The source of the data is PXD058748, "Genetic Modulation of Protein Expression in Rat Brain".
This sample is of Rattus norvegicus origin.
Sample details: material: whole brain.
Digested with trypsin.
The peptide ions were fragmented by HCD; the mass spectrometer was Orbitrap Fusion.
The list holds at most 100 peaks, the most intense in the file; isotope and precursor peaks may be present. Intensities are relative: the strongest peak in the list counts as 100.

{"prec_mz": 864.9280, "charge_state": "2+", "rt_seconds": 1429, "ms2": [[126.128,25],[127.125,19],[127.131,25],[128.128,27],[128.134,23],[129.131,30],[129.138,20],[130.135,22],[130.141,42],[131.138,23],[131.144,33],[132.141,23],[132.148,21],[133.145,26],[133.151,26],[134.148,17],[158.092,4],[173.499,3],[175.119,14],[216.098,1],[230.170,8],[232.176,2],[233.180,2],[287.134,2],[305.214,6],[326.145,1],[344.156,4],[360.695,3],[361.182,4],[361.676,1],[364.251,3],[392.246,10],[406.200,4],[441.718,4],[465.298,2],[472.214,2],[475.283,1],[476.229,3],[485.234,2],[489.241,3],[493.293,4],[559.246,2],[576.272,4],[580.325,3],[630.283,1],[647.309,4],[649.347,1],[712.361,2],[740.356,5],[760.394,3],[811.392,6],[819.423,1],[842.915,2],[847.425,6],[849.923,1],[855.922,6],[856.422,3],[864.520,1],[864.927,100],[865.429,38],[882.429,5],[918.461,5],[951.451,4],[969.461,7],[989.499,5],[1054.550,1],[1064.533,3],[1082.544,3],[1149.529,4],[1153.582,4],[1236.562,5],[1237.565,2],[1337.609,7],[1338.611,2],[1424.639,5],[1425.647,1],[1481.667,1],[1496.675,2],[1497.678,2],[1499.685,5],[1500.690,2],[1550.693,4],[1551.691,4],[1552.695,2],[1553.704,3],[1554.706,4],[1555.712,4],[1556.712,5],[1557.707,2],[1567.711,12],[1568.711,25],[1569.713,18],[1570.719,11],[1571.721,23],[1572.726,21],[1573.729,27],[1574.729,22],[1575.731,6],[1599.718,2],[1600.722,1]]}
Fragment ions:
| m/z | ion |
|---|---|
| 175.119 | y1 |
| 361.182 | y3 |
| 489.241 | y4 |
| 576.272 | y5 |
| 647.309 | y6 |
| 760.394 | y7 |
| 847.425 | y8 |
| 918.461 | y9 |
| 989.499 | y10 |
| 1149.529 | y11 |
| 1236.562 | y12 |
| 1337.609 | y13 |
| 392.246 | b1 |
| 493.293 | b2 |
| 580.325 | b3 |
| 740.356 | b4 |
| 811.392 | b5 |
| 882.429 | b6 |
| 969.461 | b7 |
| 1082.544 | b8 |
| 1153.582 | b9 |
| 158.092 | y1-NH3 |
| 287.134 | y2-NH3 |
| 344.156 | y3-NH3 |
| 472.214 | y4-NH3 |
| 559.246 | y5-NH3 |
| 630.283 | y6-NH3 |
| 475.283 | b2-H2O |
| 951.451 | b7-H2O |
| 1064.533 | b8-H2O |
| 364.251 | a1 |
| 465.298 | a2 |
| 712.361 | a4 |
| 1054.550 | a8 |
| 855.922 | parent-H2O(2+) |
| 864.927 | parent(2+) |
| 216.098 | int. SQ |
| 305.214 | whole tag |
| 126.128 | reporter |
| 127.125 | reporter |
| 127.131 | reporter |
| 128.128 | reporter |
| 128.134 | reporter |
| 129.131 | reporter |
| 129.138 | reporter |
| 130.135 | reporter |
| 130.141 | reporter |
| 131.138 | reporter |
| 131.144 | reporter |
| 132.141 | reporter |
| 132.148 | reporter |
| 133.145 | reporter |
| 133.151 | reporter |
| 134.148 | reporter |
| 856.422 | parent-H2O(2+) M+1 |
| 865.429 | parent(2+) M+1 |
| 1237.565 | y12 M+1 |
| 1338.611 | y13 M+1 |
What it could be:
1. (tmtpro)-STSC(cam)AASLASQGER (prob. 99%)
Formula: C62[13C]7H118N20[15N]2O27S; Theoretical neutral mass: 1727.8433 Da; Explained intensity: 73%; Precursor neutral mass: 1727.841 Da